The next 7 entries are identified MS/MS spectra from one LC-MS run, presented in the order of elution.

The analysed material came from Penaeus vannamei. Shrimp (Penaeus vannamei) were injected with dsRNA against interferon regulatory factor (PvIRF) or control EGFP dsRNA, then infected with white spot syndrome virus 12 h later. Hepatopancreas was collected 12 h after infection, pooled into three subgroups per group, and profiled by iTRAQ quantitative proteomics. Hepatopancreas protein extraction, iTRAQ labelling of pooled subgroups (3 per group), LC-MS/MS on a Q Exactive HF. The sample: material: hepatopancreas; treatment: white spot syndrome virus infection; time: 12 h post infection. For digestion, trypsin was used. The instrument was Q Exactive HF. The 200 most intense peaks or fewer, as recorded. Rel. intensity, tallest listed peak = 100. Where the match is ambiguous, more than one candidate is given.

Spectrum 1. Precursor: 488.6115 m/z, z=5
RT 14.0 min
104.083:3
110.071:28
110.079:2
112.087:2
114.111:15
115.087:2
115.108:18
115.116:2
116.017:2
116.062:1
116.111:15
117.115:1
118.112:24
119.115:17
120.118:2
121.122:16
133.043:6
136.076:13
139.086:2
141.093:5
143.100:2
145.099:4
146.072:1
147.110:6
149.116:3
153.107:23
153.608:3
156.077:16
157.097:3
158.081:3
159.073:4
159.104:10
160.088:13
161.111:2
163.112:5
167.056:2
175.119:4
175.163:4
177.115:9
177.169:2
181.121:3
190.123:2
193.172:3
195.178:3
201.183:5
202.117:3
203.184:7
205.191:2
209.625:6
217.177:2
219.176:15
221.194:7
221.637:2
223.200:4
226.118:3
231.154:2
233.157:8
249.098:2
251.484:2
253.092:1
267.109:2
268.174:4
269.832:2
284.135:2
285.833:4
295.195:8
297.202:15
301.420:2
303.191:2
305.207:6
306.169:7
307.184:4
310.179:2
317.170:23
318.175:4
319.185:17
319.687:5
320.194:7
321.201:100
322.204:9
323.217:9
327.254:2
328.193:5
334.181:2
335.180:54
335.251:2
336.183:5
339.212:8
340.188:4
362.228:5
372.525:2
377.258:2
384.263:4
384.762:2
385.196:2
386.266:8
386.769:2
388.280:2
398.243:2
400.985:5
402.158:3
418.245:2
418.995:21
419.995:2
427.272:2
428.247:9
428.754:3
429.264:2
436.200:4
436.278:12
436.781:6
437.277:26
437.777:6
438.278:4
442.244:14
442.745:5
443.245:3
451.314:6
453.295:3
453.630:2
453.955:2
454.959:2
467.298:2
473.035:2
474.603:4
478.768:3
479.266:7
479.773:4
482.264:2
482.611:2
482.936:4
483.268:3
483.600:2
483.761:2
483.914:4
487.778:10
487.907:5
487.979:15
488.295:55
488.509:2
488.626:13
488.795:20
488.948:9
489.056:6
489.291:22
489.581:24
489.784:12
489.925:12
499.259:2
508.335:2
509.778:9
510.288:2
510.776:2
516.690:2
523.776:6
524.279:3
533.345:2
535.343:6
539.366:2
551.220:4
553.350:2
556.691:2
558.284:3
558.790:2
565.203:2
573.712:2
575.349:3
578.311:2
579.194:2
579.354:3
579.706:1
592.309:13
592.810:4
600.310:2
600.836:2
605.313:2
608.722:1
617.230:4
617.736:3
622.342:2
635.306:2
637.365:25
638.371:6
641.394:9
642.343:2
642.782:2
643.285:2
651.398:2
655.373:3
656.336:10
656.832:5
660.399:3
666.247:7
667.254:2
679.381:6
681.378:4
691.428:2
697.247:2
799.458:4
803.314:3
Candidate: [+304.2054]-GHRPMYC[+57.0215]SNNDHDDC[+57.0215]TR 0.90
Measured neutral mass: 2438.021 Da
Ions assigned: y1 175.119, y3 436.200, y4 551.220, y5 666.247, y6 803.314, y6^2 402.158, y8^2 516.690, y9^2 573.712, y10^2 617.230, y11^2 697.247, b1 362.228, b3^2 328.193, b4^3 251.484, b5^2 442.244, b6^2 523.776, y4-18^2 267.109, y9-17^2 565.203, y10-17^2 608.722, immonium H 110.071, immonium R-17 112.087, immonium C(cam) 133.043, immonium Y 136.076, tag reporter 114.111, tag reporter 115.108, tag reporter 115.116, tag reporter 116.111, tag reporter 117.115, tag reporter 118.112, tag reporter 119.115, tag reporter 120.118, tag reporter 121.122, b5^2 iso1 442.745, b5^2 iso2 443.245, b6^2 iso1 524.279, y10^2 iso1 617.736, y5 iso1 667.254

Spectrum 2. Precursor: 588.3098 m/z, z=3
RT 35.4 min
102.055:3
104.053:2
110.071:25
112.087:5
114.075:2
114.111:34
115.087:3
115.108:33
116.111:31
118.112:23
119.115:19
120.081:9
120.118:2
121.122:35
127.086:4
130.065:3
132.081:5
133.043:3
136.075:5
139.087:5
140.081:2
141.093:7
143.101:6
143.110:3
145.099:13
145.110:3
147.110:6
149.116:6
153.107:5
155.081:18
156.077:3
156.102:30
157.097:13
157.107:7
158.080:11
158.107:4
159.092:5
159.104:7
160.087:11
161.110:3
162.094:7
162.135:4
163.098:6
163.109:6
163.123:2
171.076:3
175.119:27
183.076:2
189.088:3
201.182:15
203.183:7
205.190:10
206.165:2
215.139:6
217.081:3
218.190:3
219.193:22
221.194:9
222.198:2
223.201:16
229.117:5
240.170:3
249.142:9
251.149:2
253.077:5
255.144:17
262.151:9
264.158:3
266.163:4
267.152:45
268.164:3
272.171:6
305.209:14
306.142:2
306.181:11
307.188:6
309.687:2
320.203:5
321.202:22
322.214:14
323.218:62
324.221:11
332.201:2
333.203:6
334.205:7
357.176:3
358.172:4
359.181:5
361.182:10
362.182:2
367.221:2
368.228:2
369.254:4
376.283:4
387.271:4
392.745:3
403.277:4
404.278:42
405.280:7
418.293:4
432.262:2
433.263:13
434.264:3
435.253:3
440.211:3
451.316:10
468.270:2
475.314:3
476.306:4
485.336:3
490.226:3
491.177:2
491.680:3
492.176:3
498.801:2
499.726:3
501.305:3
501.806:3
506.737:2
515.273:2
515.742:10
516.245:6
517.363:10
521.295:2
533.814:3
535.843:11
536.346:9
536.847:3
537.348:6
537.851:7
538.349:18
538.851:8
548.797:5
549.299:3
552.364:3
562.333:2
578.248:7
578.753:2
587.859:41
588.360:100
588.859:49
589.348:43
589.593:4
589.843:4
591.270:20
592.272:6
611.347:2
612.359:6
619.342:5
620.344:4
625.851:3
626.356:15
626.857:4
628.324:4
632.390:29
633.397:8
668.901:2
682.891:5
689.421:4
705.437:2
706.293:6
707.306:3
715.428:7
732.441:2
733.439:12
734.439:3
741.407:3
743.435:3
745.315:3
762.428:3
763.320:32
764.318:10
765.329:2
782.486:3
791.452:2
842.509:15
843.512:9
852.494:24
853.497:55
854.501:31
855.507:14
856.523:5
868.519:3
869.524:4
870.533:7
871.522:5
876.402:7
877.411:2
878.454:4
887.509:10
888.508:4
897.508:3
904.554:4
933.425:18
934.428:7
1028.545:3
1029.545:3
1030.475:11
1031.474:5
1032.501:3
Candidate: [+304.2054]-VIDTPGLGDTEGER 0.99
Measured neutral mass: 1761.908 Da
Ions assigned: y1 175.119, y3 361.182, y4 490.226, y5 591.270, y6 706.293, y7 763.320, y8 876.402, y9 933.425, y10 1030.475, y10^2 515.742, b1 404.278, b2 517.363, b3 632.390, b4 733.439, b6 887.509, y1-18 157.107, y7-18 745.315, y10-18^2 506.737, b4-18 715.428, a1 376.283, internal PGL 268.164, internal PGLGD 440.211, immonium E 102.055, immonium R-17 112.087, cleaved tag 305.209, tag reporter 114.111, tag reporter 115.108, tag reporter 116.111, tag reporter 118.112, tag reporter 119.115, tag reporter 120.118, tag reporter 121.122, y3 iso1 362.182, b1 iso1 405.280, y10^2 iso1 516.245, y5 iso1 592.272, b3 iso1 633.397, b4 iso1 734.439, y7 iso1 764.318, y7 iso2 765.329, y8 iso1 877.411, b6 iso1 888.508, y9 iso1 934.428, y10 iso1 1031.474

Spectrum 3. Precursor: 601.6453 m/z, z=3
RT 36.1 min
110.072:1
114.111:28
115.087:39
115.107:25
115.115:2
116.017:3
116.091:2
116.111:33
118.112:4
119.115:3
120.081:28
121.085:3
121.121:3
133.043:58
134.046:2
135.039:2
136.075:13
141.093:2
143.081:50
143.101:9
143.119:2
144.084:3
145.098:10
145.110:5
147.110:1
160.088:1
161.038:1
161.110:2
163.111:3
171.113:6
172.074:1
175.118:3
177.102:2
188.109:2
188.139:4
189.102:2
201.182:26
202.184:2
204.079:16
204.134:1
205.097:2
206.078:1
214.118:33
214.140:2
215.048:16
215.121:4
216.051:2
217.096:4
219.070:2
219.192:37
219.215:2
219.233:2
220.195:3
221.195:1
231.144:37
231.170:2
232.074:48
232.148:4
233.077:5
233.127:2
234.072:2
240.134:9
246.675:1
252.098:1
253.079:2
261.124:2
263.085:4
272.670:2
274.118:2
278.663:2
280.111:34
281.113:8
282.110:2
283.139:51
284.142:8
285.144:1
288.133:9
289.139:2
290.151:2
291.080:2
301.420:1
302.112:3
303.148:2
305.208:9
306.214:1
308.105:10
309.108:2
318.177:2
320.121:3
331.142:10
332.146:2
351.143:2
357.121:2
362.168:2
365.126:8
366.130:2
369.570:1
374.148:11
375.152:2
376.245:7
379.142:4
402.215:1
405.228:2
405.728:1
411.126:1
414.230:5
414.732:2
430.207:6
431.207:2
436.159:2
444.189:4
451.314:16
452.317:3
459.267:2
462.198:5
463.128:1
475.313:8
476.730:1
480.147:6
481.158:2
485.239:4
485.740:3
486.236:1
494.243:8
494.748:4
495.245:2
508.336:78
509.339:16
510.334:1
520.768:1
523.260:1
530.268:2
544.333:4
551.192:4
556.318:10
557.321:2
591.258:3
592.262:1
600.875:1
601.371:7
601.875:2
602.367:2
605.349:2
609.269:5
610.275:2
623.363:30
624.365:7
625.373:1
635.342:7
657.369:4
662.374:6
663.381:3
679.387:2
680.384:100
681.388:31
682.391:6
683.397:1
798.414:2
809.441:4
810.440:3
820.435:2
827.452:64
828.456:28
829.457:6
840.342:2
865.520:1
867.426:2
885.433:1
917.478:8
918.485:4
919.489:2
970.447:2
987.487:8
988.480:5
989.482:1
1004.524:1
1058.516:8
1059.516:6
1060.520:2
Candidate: [+304.2054]-AVC[+57.0215]YSPYTPIGNR at M+1 0.90
Measured neutral mass: 1801.914 Da (M+1 peak)
Ions assigned: y1 175.118, y4 459.267, y5 556.318, y5^2 278.663, y6 657.369, y7 820.435, y8 917.478, y9 1004.524, b1 376.245, b2 475.313, b3 635.342, b4 798.414, b5 885.433, y9-17 987.487, y9-17^2 494.243, b5-18 867.426, immonium C(cam) 133.043, immonium Y 136.075, cleaved tag 305.208, tag reporter 114.111, tag reporter 115.107, tag reporter 115.115, tag reporter 116.111, tag reporter 118.112, tag reporter 119.115, tag reporter 121.121, immonium C(cam) iso1 134.046, cleaved tag iso1 306.214, y9-17^2 iso1 494.748, y5 iso1 557.321, y8 iso1 918.485, y8 iso2 919.489

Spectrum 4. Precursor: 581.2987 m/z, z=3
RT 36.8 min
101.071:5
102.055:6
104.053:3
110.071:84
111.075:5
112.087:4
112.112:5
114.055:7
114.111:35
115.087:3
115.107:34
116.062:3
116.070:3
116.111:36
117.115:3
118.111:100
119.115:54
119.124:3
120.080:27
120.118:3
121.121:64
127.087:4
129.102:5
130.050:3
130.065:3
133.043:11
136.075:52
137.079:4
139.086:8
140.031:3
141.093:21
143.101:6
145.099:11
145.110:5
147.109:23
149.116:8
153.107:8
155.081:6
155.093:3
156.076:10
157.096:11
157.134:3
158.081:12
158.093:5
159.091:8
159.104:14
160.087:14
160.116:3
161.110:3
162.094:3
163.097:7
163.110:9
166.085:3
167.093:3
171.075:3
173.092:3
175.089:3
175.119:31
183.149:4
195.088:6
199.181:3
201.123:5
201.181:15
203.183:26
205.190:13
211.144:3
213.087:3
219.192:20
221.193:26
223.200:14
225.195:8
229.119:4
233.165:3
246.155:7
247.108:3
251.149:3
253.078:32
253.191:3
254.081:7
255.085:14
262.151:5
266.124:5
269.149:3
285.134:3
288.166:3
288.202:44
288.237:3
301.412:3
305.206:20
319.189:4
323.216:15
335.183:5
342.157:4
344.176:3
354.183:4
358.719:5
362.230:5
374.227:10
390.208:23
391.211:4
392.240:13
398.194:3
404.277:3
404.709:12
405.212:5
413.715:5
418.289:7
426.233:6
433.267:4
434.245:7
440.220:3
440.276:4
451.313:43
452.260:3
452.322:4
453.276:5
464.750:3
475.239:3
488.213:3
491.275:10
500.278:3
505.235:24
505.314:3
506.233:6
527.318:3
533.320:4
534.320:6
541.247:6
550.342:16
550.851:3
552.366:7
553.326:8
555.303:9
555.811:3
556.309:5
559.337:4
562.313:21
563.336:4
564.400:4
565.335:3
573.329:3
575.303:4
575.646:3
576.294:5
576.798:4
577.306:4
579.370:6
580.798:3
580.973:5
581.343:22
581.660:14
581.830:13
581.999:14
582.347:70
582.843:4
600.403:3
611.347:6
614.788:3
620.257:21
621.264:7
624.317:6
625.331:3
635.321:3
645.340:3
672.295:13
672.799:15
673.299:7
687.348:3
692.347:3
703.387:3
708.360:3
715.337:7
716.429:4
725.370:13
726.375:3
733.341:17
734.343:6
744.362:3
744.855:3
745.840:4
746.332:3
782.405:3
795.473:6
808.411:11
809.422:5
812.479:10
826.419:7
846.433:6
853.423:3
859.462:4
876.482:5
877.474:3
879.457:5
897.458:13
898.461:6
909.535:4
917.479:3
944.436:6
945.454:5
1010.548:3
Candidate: [+304.2054]-GEAYTAIIDNGSAR 0.85
Measured neutral mass: 1740.874 Da
Ions assigned: y1 175.119, y2 246.155, y4 390.208, b1 362.230, b2 491.275, b3 562.313, b4 725.370, b5 826.419, b6 897.458, b7 1010.548, y1-17 158.093, y7-17 715.337, b5-18 808.411, b6-18 879.457, a3 534.320, p-18^3 575.303, immonium E 102.055, immonium R-17 112.087, immonium Y 136.075, tag reporter 114.111, tag reporter 115.107, tag reporter 116.111, tag reporter 117.115, tag reporter 118.111, tag reporter 119.115, tag reporter 120.118, tag reporter 121.121, immonium Y iso1 137.079, y4 iso1 391.211, b4 iso1 726.375, b5-18 iso1 809.422, b6 iso1 898.461

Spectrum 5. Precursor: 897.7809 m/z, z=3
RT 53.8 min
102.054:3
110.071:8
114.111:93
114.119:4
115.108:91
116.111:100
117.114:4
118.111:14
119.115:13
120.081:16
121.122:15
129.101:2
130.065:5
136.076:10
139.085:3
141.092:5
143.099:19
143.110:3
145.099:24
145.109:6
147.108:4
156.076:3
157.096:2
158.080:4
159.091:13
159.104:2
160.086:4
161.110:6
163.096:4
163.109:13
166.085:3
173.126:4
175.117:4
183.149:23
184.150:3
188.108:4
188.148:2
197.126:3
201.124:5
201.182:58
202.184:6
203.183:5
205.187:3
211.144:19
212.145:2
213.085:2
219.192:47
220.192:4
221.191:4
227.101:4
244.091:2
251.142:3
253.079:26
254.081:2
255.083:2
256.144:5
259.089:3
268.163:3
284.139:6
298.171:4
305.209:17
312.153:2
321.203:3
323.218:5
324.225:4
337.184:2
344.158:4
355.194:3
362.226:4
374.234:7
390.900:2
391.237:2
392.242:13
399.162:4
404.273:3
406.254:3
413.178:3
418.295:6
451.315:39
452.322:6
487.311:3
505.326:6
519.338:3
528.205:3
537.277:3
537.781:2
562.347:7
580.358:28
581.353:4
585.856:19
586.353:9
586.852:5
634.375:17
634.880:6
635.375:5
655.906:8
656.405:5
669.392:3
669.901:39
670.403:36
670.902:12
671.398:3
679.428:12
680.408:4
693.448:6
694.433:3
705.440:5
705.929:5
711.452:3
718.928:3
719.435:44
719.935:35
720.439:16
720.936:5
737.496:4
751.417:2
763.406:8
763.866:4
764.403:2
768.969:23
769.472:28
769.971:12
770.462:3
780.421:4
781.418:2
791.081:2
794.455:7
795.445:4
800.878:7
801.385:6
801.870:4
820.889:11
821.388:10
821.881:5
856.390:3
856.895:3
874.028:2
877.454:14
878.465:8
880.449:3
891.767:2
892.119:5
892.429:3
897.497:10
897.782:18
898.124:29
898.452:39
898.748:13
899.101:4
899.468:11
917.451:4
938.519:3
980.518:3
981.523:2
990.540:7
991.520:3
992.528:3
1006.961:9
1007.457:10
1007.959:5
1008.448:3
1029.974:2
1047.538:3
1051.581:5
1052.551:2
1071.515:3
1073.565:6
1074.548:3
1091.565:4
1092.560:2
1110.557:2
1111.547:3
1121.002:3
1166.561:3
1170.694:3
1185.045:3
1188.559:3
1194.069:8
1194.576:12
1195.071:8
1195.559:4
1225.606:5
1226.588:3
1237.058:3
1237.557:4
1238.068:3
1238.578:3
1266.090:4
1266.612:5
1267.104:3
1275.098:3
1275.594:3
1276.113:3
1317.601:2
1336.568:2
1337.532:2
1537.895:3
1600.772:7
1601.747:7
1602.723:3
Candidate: [+304.2054]-SIEENLTPWEDAWDVEK[+304.2054] plus a sodium ion in place of a proton (+21.982 Da), site not determined 0.90
Measured neutral mass: 2690.321 Da
Ions assigned: y1 451.315, y2 580.358, y3 679.428, y4 794.455, y5 980.518, y6 1051.581, y7 1188.559, y8 1317.601, y10 1600.772, y10^2 800.878, b1 392.242, b2 505.326, b3 634.375, b4 763.406, b5 877.454, b6 990.540, b7 1091.565, y2-18 562.347, b2-18 487.311, b7-18 1073.565, b7-17 1074.548, p-18^3 891.767, p-17^3 892.119, p^3 897.782, internal PWE 413.178, immonium E 102.054, immonium W 159.091, cleaved tag 305.209, tag reporter 114.111, tag reporter 114.119, tag reporter 115.108, tag reporter 116.111, tag reporter 117.114, tag reporter 118.111, tag reporter 119.115, tag reporter 121.122, y1 iso1 452.322, b3 iso1 635.375, b4 iso1 764.403, y10^2 iso1 801.385, b5 iso1 878.465, p^3 iso1 898.124, p^3 iso2 898.452, y5 iso1 981.523, b7 iso1 1092.560

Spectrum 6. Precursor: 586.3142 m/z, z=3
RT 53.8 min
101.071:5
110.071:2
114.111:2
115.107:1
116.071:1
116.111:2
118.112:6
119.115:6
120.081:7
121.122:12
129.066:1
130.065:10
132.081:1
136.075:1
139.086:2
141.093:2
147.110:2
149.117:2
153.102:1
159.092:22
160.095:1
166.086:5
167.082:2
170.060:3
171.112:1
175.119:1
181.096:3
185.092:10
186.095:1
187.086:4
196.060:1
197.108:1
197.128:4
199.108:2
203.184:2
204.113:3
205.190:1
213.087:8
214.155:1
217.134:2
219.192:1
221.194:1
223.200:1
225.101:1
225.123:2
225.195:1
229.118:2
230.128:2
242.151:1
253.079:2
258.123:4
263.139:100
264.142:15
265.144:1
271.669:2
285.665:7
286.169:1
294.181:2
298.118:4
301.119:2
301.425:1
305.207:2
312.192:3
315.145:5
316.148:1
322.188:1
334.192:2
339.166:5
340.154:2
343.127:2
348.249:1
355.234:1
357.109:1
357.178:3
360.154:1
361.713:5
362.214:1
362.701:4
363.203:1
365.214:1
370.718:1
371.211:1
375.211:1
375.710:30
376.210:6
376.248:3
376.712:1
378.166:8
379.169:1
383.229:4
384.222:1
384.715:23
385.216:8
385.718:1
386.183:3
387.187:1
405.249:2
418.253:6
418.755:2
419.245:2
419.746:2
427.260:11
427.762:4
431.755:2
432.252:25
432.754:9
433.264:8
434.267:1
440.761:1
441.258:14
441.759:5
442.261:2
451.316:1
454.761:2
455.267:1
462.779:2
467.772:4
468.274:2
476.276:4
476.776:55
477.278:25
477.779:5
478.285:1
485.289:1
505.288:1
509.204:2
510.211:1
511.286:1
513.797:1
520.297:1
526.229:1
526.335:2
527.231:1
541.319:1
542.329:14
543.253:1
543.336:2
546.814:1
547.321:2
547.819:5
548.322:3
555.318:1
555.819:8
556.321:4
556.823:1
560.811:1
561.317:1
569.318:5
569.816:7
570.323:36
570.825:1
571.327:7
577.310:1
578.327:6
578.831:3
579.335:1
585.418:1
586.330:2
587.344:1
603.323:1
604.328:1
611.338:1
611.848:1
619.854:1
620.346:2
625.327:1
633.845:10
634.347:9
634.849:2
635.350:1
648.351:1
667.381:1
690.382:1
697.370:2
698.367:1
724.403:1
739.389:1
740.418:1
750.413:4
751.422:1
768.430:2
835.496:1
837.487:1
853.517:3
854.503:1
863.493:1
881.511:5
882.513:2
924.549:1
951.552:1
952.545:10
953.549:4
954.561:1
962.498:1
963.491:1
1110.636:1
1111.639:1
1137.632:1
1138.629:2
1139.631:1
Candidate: [+304.2054]-AGHPTIAWQIDPF 0.99
Measured neutral mass: 1755.921 Da
Ions assigned: y1 166.086, y2 263.139, y3 378.166, b1 376.248, b2 433.264, b3 570.323, b3^2 285.665, b4 667.381, b4^2 334.192, b5 768.430, b5^2 384.715, b6 881.511, b6^2 441.258, b7 952.545, b7^2 476.776, b8 1138.629, b8^2 569.816, b9^2 633.845, b10^2 690.382, y3-18 360.154, b5-18 750.413, b5-18^2 375.710, b6-18 863.493, b6-18^2 432.252, b7-18^2 467.772, b8-18^2 560.811, b9-17^2 625.327, b11-17^2 739.389, a1 348.249, a3 542.329, a6 853.517, a7 924.549, a8 1110.636, internal PT-28 171.112, internal PT-18 181.096, internal DP-28 185.092, internal PT 199.108, internal DP 213.087, internal QI-28 214.155, internal ID 229.118, internal AW-28 230.128, internal QI 242.151, internal AW 258.123, internal PTI-18 294.181, internal PTI 312.192, internal WQ 315.145, internal QID 357.178, internal PTIA 383.229, internal AWQ 386.183, internal WQID 543.253, immonium Q 101.071, immonium H 110.071, immonium W 159.092, tag reporter 114.111, tag reporter 115.107, tag reporter 116.111, tag reporter 118.112, tag reporter 119.115, tag reporter 121.122, immonium W iso1 160.095, internal DP-28 iso1 186.095, y2 iso1 264.142, y2 iso2 265.144, b3^2 iso1 286.169, internal WQ iso1 316.148, b5-18^2 iso1 376.210, b5-18^2 iso2 376.712, y3 iso1 379.169, b5^2 iso1 385.216, b5^2 iso2 385.718, internal AWQ iso1 387.187, b6-18^2 iso1 432.754, b2 iso1 434.267, b6^2 iso1 441.759, b6^2 iso2 442.261, b7-18^2 iso1 468.274, b7^2 iso1 477.278, b7^2 iso2 477.779, b7^2 iso3 478.285, a3 iso1 543.336, b8-18^2 iso1 561.317, b3 iso1 571.327, b9^2 iso1 634.347, b9^2 iso2 634.849, b9^2 iso3 635.350, b5-18 iso1 751.422, b6 iso1 882.513, b7 iso1 953.549, a8 iso1 1111.639, b8 iso1 1139.631

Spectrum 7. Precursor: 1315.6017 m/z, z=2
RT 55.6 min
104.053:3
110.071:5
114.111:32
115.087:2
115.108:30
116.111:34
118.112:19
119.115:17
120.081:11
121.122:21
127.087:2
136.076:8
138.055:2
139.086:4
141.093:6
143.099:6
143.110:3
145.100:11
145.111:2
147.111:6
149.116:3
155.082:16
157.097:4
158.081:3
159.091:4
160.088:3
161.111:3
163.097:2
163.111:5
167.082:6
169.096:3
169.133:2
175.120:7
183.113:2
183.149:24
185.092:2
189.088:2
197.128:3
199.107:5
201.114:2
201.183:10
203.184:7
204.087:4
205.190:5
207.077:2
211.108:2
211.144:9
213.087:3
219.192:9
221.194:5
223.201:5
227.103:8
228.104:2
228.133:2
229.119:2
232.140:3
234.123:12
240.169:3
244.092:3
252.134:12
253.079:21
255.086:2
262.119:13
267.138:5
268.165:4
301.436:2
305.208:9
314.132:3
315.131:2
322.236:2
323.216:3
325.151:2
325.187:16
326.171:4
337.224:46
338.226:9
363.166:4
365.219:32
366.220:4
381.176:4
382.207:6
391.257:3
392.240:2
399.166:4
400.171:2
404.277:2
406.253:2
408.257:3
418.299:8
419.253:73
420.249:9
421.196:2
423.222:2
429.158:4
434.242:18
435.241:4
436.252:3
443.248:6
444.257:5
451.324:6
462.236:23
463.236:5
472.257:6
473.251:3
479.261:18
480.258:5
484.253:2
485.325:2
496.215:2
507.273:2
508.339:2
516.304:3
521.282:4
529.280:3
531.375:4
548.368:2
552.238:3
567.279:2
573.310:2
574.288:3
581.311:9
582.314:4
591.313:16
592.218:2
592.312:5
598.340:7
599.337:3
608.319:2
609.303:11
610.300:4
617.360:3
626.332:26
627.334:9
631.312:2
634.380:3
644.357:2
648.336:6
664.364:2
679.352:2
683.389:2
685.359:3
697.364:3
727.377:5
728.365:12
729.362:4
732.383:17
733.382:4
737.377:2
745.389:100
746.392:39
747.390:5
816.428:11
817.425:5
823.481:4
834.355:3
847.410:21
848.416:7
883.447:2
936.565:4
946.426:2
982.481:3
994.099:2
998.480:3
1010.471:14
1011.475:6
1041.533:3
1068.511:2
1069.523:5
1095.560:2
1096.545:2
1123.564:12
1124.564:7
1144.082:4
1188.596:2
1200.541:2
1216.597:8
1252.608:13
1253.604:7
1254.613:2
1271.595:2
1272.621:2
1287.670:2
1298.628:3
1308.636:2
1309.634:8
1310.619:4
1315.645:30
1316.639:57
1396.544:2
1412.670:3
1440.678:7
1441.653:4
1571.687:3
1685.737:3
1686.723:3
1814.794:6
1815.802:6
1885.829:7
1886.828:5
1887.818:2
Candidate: [+304.2054]-NPTDDYLEGMMNEAPGPINFT 0.99
Measured neutral mass: 2629.189 Da
Ions assigned: y2 267.138, y3 381.176, y5 591.313, y6 648.336, y7 745.389, y8 816.428, b1 419.253, b2 516.304, b3 617.360, b4 732.383, b5 847.410, b6 1010.471, b7 1123.564, b8 1252.608, b9 1309.634, b10 1440.678, b11 1571.687, b12 1685.737, b13 1814.794, b14 1885.829, y3-18 363.166, y5-18 573.310, y5-17 574.288, y6-17 631.312, y7-18 727.377, y7-17 728.365, a1 391.257, a6 982.481, a7 1095.560, a10 1412.670, internal PGP 252.134, internal GPI 268.165, internal PTD 314.132, internal NEA 315.131, internal PIN 325.187, internal PGPI 365.219, internal GPIN 382.207, internal PINF 472.257, internal PGPIN 479.261, internal PGPINF 626.332, immonium M 104.053, immonium Y 136.076, tag reporter 114.111, tag reporter 115.108, tag reporter 116.111, tag reporter 118.112, tag reporter 119.115, tag reporter 121.122, internal PGPI iso1 366.220, y5 iso1 592.312, internal PGPINF iso1 627.334, y7-17 iso1 729.362, b4 iso1 733.382, y7 iso1 746.392, y7 iso2 747.390, y8 iso1 817.425, b5 iso1 848.416, b6 iso1 1011.475, b7 iso1 1124.564, b8 iso1 1253.604, b8 iso2 1254.613, b13 iso1 1815.802, b14 iso1 1886.828, b14 iso2 1887.818